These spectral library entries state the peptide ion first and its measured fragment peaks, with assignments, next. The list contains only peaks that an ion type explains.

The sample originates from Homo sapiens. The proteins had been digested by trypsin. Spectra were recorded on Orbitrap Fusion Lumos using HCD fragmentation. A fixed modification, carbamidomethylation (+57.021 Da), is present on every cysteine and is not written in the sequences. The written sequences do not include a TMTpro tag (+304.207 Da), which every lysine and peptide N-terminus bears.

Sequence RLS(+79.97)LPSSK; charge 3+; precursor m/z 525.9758
mz[231.161] = 0.032 = b1^2 | mz[305.214] = 0.023 = cleaved tag | mz[322.214] = 0.279 = b3-H3PO4^2 | mz[361.722] = 0.040 = y4^2 | mz[371.203] = 0.031 = b3^2 |
mz[378.756] = 0.217 = b4-H3PO4^2 | mz[451.320] = 0.083 = y1 | mz[493.316] = 1.000 = precursor-H3PO4^3 | mz[538.352] = 0.058 = y2 | mz[625.385] = 0.059 = y3 |
mz[643.421] = 0.025 = b3-H3PO4 | mz[722.436] = 0.268 = y4 | mz[756.504] = 0.029 = b4-H3PO4 | mz[835.520] = 0.041 = y5
P(correct): 0.99

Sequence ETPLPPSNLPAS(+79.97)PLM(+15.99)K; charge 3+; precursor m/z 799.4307
mz[336.095] = 0.072 = int(PAS(+79.97)) | mz[396.188] = 0.128 = int(PPSN) | mz[434.256] = 0.065 = b1 | mz[439.259] = 0.251 = y5-H3PO4^2 | mz[451.319] = 0.199 = y1 |
mz[509.271] = 0.183 = int(PPSNL) | mz[523.305] = 0.122 = y7-H3PO4^2 | mz[534.357] = 0.069 = y2-CH4SO | mz[535.305] = 0.175 = b2 | mz[572.293] = 0.212 = y7^2 |
mz[598.354] = 0.140 = y2 | mz[606.322] = 0.055 = int(PLPPSN) | mz[717.446] = 0.201 = a4 | mz[744.493] = 0.077 = y4-CH4SO | mz[745.441] = 1.000 = b4 |
mz[777.434] = 0.105 = y12-H3PO4^2 | mz[808.489] = 0.149 = y4 | mz[877.509] = 0.128 = y5-H3PO4 | mz[948.550] = 0.076 = y6-H3PO4 | mz[1008.561] = 0.055 = b7-H2O |
mz[1045.602] = 0.168 = y7-H3PO4 | mz[1140.619] = 0.155 = b8 | mz[1253.700] = 0.173 = b9
P(correct): 0.99